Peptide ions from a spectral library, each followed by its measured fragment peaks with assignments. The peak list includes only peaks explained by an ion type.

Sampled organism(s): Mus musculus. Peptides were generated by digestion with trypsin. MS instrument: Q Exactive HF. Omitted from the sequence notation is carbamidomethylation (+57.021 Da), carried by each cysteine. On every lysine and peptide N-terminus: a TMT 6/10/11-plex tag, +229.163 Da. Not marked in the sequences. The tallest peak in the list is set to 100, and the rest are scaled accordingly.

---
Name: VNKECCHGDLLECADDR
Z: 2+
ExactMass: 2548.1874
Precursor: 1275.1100
peaks:
- [110.072, 4, "H immonium"]
- [112.087, 7, "R-NH3 immonium"]
- [158.093, 12, "y1-NH3"]
- [175.119, 97, "y1"]
- [230.170, 97, "tag ion"]
- [273.120, 10, "y2-NH3"]
- [290.146, 100, "y2"]
- [301.244, 17, "a1"]
- [329.239, 17, "b1"]
- [388.147, 4, "y3-NH3"]
- [405.173, 7, "y3"]
- [443.282, 10, "b2"]
- [476.210, 5, "y4"]
- [619.215, 6, "y5-NH3"]
- [636.242, 27, "y5"]
- [722.365, 4, "b8²⁺"]
- [765.283, 9, "y6"]
- [772.545, 13, "a3"]
- [779.880, 48, "b9²⁺"]
- [800.540, 12, "b3"]
- [836.421, 10, "b10²⁺"]
- [878.368, 9, "y7"]
- [892.965, 6, "b11²⁺"]
- [901.590, 10, "a4"]
- [929.584, 16, "b4"]
- [957.485, 4, "b12²⁺"]
- [991.453, 58, "y8"]
- [1061.620, 7, "a5"]
- [1089.614, 4, "b5"]
- [1106.478, 5, "y9"]
- [1163.502, 11, "y10"]
- [1188.047, 5, "b16²⁺"]
- [1221.655, 9, "a6"]
- [1249.648, 4, "b6"]
- [1266.594, 5, "precursor-NH3²⁺"]
- [1300.560, 7, "y11"]
- [1358.707, 7, "a7"]
- [1386.712, 6, "b7"]
- [1558.752, 20, "b9"]
- [1620.624, 4, "y13"]
Reliability: 0.99

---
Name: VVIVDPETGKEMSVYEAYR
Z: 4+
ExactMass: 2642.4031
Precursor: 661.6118
peaks:
- [102.056, 12, "E immonium"]
- [104.054, 5, "M immonium"]
- [136.076, 44, "Y immonium"]
- [158.093, 5, "y1-NH3"]
- [175.119, 29, "y1"]
- [199.108, 21, "int. PE-CO"]
- [213.088, 9, "int. DP"]
- [215.103, 12, "int. VD"]
- [227.103, 24, "int. PE"]
- [230.171, 95, "tag ion"]
- [293.114, 11, "int. YE"]
- [301.244, 23, "a1"]
- [321.156, 9, "y2-NH3"]
- [329.239, 52, "b1"]
- [392.194, 5, "y3-NH3"]
- [400.313, 8, "a2"]
- [409.221, 24, "y3"]
- [415.288, 5, "int. GK"]
- [428.308, 100, "b2"]
- [513.399, 9, "a3"]
- [516.337, 10, "int. TGK"]
- [538.264, 11, "y4"]
- [541.393, 92, "b3"]
- [640.460, 26, "b4"]
- [645.379, 14, "int. ETGK"]
- [701.327, 25, "y5"]
- [755.488, 72, "b5"]
- [781.398, 10, "y11²⁺"]
- [800.395, 11, "y6"]
- [831.924, 16, "y12²⁺"]
- [887.432, 26, "y7"]
- [944.975, 16, "y14²⁺"]
- [1018.463, 12, "y8"]
Reliability: 0.99

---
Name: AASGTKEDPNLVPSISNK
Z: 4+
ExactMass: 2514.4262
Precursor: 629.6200
peaks:
- [157.097, 6, "int. PS-CO"]
- [167.082, 10, "int. PS-H2O"]
- [173.129, 3, "int. SI-CO"]
- [185.092, 14, "int. PS"]
- [201.124, 2, "int. SI"]
- [212.104, 9, "int. PN"]
- [230.171, 35, "tag ion"]
- [273.213, 4, "a1"]
- [280.166, 5, "int. PSI-H2O"]
- [298.176, 3, "int. PSI"]
- [301.208, 6, "b1"]
- [325.188, 3, "int. PNL"]
- [372.245, 4, "b2"]
- [376.276, 16, "y1"]
- [437.765, 5, "y6²⁺"]
- [459.278, 3, "b3"]
- [473.291, 3, "y2-NH3"]
- [487.806, 9, "b6²⁺"]
- [490.319, 16, "y2"]
- [516.299, 2, "b4"]
- [552.328, 12, "b7²⁺"]
- [560.327, 2, "y3-NH3"]
- [577.352, 36, "y3"]
- [600.835, 4, "b8-H2O²⁺"]
- [609.841, 100, "b8²⁺"]
- [658.367, 3, "b9²⁺"]
- [690.436, 10, "y4"]
- [715.390, 63, "b10²⁺"]
- [771.932, 8, "b11²⁺"]
- [777.467, 11, "y5"]
- [856.509, 3, "y6-H2O"]
- [857.498, 2, "y6-NH3"]
- [874.522, 31, "y6"]
Reliability: 0.90

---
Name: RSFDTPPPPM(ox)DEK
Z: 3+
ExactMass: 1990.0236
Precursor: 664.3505
peaks:
- [102.055, 10, "E immonium"]
- [120.081, 9, "F immonium"]
- [230.171, 100, "tag ion"]
- [359.199, 15, "b4-H2O²⁺"]
- [368.203, 61, "b4²⁺"]
- [376.276, 80, "y1"]
- [409.722, 17, "b5-H2O²⁺"]
- [418.728, 14, "b5²⁺"]
- [456.277, 10, "b2-NH3"]
- [458.249, 20, "b6-H2O²⁺"]
- [467.254, 34, "b6²⁺"]
- [505.320, 33, "y2"]
- [515.780, 30, "b7²⁺"]
- [620.344, 16, "y3"]
- [703.382, 18, "y4-CH4SO"]
- [718.374, 12, "b4-NH3"]
- [735.401, 29, "b4"]
- [800.435, 57, "y5-CH4SO"]
- [818.437, 15, "b5-H2O"]
- [897.490, 51, "y6-CH4SO"]
- [994.539, 9, "y7-CH4SO"]
Reliability: 0.99